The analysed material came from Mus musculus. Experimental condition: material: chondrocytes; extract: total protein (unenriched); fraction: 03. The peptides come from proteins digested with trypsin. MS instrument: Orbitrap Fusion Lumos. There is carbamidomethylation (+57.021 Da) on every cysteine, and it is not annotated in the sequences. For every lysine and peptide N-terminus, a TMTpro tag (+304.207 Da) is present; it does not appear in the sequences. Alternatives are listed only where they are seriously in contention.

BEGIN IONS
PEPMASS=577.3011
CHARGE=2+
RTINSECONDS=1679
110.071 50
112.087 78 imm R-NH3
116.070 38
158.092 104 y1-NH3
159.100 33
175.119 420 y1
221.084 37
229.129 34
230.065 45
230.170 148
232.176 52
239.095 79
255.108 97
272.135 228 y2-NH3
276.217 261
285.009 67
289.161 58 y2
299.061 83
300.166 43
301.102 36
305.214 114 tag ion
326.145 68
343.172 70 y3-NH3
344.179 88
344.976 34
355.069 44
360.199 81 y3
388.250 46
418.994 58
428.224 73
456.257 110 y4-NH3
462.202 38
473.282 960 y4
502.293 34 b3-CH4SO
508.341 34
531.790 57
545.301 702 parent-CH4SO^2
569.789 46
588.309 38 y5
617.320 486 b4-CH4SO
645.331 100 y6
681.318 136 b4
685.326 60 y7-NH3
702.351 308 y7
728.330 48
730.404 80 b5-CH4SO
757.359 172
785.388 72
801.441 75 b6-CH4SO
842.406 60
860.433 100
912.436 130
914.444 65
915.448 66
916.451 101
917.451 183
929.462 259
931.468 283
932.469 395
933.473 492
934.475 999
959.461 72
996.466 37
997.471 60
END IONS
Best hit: M[Oxidation]GGDIANR
Probability: 99%
PTMs: oxidation on M1; Formula: C40[13C]7H81N13[15N]2O16S; Precursor error: -0.5 ppm; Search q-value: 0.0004; Precursor neutral mass: 1152.588 Da; Order taken from the database: none